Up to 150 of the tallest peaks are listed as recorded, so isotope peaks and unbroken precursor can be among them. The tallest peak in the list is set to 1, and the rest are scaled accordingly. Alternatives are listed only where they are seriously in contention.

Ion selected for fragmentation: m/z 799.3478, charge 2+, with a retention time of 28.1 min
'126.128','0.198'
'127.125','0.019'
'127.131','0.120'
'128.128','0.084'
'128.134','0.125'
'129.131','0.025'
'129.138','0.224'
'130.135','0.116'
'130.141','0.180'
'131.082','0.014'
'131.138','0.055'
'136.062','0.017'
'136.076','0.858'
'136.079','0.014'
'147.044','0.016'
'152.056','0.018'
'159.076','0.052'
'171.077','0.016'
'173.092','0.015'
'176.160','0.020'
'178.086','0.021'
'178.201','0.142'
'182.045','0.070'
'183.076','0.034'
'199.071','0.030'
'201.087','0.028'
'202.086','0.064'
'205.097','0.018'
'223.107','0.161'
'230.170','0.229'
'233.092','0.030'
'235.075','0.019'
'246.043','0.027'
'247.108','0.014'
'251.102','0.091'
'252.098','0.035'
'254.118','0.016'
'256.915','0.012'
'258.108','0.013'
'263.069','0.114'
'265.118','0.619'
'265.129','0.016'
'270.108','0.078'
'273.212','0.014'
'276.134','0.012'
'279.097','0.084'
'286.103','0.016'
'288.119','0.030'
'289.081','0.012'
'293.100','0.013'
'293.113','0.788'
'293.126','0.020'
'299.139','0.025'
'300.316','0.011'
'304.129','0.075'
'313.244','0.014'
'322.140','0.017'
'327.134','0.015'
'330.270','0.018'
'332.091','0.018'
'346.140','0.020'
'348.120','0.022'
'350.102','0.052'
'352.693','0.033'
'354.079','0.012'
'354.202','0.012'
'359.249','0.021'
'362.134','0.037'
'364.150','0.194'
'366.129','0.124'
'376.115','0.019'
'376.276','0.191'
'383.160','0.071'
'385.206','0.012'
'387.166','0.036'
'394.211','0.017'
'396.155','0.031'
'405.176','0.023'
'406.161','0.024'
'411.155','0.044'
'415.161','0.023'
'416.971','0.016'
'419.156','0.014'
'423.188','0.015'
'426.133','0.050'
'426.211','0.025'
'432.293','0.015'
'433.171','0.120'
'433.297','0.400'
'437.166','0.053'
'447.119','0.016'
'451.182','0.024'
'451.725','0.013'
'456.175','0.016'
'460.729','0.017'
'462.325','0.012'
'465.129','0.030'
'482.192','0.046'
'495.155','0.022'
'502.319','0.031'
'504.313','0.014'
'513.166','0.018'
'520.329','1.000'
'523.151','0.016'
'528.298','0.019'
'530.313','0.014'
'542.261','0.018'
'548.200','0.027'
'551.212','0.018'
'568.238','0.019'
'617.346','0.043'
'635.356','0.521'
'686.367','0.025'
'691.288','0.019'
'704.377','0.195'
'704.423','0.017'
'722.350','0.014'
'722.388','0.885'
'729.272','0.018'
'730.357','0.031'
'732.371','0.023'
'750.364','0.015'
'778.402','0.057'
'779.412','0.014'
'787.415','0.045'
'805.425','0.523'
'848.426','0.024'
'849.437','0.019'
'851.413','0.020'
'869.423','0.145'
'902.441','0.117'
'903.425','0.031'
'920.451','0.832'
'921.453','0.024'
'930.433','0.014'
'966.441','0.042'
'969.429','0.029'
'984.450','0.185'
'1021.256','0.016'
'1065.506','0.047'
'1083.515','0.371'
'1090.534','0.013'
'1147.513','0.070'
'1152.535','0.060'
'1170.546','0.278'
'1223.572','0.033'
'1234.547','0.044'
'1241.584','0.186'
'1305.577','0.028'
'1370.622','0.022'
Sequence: YEASYDM(+15.99)SDSGK(+229.16)
Assignment confidence: firm, 99%
Modified residues: oxidation on M7 and a TMT 6/10/11-plex tag on K12 | Precursor mass error: -0.4 ppm | Bond coverage: 10 of 11 | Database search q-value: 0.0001 | Species: Mus musculus | Measured neutral mass: 1596.681 Da | Order taken from the database: Y1-E2
Peak assignments: tag reporter = 126.128; tag reporter = 127.125; tag reporter = 127.131; tag reporter = 128.128; tag reporter = 128.134; tag reporter = 129.131; tag reporter = 129.138; tag reporter = 130.135; tag reporter = 130.141; internal AS-CO = 131.082; tag reporter = 131.138; Imm-Y = 136.076; internal AS = 159.076; internal EA-CO = 173.092; internal EA-H2O = 183.076; internal EA = 201.087; internal SY-CO = 223.107; intact tag = 230.170; internal SY-H2O = 233.092; internal M(+15.99)S = 235.075; internal SY = 251.102; internal DM(+15.99) = 263.069; a2 = 265.118; internal EAS-H2O = 270.108; internal YD = 279.097; internal EAS = 288.119; b2 = 293.113; internal ASY-H2O = 304.129; internal ASY = 322.140; internal DM(+15.99)S-H2O = 332.091; b3-H2O = 346.140; internal SYD-H2O = 348.120; internal DM(+15.99)S = 350.102; y1-NH3 = 359.249; b3 = 364.150; internal SYD = 366.129; y1 = 376.276; a4 = 423.188; internal YDM(+15.99) = 426.133; y6-H2O++ = 426.211; b4-H2O = 433.171; y2 = 433.297; internal ASYD = 437.166; b4 = 451.182; internal DM(+15.99)SD = 465.129; y3-H2O = 502.319; internal SYDM(+15.99) = 513.166; y3 = 520.329; y4-H2O = 617.346; y4 = 635.356; y5-H2O = 704.377; y5 = 722.388; b6 = 729.272; y6-CH4SO = 805.425; y6-H2O = 851.413; y6 = 869.423; y7-CH4SO = 920.451; y7-CH4SO iso1 = 921.453; y7-H2O = 966.441; y7 = 984.450; y8-CH4SO = 1083.515; y8 = 1147.513; y9-CH4SO = 1170.546; y9 = 1234.547; y10-CH4SO = 1241.584; y10 = 1305.577; y11-CH4SO = 1370.622

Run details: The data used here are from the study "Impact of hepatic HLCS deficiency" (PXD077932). Sample species: Mus musculus. Experimental condition: run type: fraction series; material: liver; genotype: Hlcs floxed; time: 24 h fasted; tmt mix: eGFP-injected control and iCre-injected Hlcs liver knockout; fraction: 18. Protein digestion was performed with trypsin. Instrument: Orbitrap Fusion Lumos (fragmentation by HCD).